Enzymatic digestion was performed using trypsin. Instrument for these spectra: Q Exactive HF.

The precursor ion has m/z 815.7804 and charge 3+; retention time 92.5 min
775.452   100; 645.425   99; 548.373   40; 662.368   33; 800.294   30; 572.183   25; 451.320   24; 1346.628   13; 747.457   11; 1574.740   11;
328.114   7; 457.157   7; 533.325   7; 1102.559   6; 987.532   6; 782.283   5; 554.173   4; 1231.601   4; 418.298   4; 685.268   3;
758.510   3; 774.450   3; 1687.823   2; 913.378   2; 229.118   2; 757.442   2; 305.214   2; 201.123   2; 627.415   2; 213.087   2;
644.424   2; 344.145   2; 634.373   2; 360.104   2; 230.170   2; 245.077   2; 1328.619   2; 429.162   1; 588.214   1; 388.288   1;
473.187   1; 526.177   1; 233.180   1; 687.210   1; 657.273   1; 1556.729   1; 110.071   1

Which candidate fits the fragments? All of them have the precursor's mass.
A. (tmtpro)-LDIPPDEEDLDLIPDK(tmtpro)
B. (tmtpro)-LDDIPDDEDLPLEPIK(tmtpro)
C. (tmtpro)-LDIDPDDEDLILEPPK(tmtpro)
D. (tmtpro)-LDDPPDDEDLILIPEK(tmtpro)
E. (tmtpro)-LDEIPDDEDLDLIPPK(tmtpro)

Choice E ((tmtpro)-LDEIPDDEDLDLIPPK(tmtpro)). Matched b and y ions per candidate: 3 for A, 3 for B, 5 for C, 3 for D and 14 for E.

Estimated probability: 0.99
Marked peaks:
451.320 → y1
548.373 → y2
645.425 → y3
758.510 → y4
418.298 → b1
533.325 → b2
662.368 → b3
775.452 → b4
987.532 → b6
1102.559 → b7
1231.601 → b8
1346.628 → b9
1574.740 → b11
1687.823 → b12
627.415 → y3-H2O
757.442 → b4-H2O
1328.619 → b9-H2O
1556.729 → b11-H2O
634.373 → a3
747.457 → a4
201.123 → internal DL-CO
213.087 → internal PD
229.118 → internal DL
245.077 → internal DE
328.114 → internal PDD
344.145 → internal DLD
360.104 → internal DDE
457.157 → internal PDDE
473.187 → internal DEDL
572.183 → internal PDDED
685.268 → internal PDDEDL
305.214 → intact tag